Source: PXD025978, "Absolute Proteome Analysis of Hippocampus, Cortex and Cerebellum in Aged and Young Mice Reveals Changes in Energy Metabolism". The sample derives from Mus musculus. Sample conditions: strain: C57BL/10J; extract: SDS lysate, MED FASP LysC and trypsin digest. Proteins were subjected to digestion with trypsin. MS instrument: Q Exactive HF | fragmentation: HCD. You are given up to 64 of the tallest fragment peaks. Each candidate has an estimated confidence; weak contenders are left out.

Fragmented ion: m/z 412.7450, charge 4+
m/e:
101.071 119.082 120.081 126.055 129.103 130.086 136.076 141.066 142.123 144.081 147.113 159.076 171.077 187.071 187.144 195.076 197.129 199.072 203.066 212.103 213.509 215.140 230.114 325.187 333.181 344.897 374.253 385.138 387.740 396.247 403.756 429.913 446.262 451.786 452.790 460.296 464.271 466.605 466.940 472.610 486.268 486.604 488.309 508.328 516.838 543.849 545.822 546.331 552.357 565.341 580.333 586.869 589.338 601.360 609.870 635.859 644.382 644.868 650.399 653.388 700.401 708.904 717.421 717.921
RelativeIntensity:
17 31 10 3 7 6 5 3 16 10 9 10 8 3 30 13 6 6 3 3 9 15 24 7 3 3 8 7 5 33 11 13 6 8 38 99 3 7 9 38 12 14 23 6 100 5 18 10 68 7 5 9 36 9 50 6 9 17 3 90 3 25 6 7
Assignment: ITQSN(+0.98)AILRYIARK (prob. 50%) / ITQSN(+0.98)AILRYLARK (prob. 50%)
Marked peaks for the leading candidate:
imm. Q	101.071
y1-H2O	129.103
y1-NH3	130.086
imm. Y	136.076
y1	147.113
int N(+0.98)A-CO	159.076
int N(+0.98)A	187.071
a2	187.144
b2-H2O	197.129
int SN(+0.98)	203.066
int TQ-H2O	212.103
b2	215.140
int TQ	230.114
b3-H2O	325.187
y8(3+)	344.897
y3	374.253
y6(2+)	403.756
y7-NH3(2+)	451.786
y7(2+)	460.296
y8-NH3(2+)	508.328
y8(2+)	516.838
y9-NH3(2+)	543.849
y9(2+)	552.357
y10-NH3(2+)	601.360
y10(2+)	609.870
y11-H2O(2+)	644.382
y11-NH3(2+)	644.868
y5	650.399
y11(2+)	653.388
y12-NH3(2+)	708.904
y12(2+)	717.421
y12(2+) M+1	717.921